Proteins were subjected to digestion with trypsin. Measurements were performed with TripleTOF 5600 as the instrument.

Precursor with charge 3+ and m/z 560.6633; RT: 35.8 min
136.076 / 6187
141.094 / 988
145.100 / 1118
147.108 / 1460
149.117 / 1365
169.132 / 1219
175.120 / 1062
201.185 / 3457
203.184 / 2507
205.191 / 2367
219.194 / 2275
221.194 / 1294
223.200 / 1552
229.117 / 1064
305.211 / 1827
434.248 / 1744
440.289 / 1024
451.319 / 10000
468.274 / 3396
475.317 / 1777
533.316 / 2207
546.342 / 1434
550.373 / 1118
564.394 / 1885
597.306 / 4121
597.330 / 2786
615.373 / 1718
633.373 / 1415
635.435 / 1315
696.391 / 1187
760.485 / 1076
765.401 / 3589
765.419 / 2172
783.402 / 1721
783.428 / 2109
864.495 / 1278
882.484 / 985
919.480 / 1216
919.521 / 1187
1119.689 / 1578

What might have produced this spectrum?
[iTRAQ8plex]-YEVSVYALK[iTRAQ8plex] 99%

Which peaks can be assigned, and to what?
y1 = 451.319 | y2 = 564.394 | y3 = 635.435 | b1 = 468.274 | b2 = 597.330 | b3 = 696.391 | b4 = 783.428 | b5 = 882.484 | b4-H2O = 765.401 | a1 = 440.289 | EV internal = 229.117 | Y immonium = 136.076 | cleaved tag = 305.211

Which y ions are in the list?
y1, y2 and y3.

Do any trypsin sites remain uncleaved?
No missed sites.

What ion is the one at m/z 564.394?
Ion y2 is the peak at m/z 564.394: the last 2 residues (LK), charge 1+.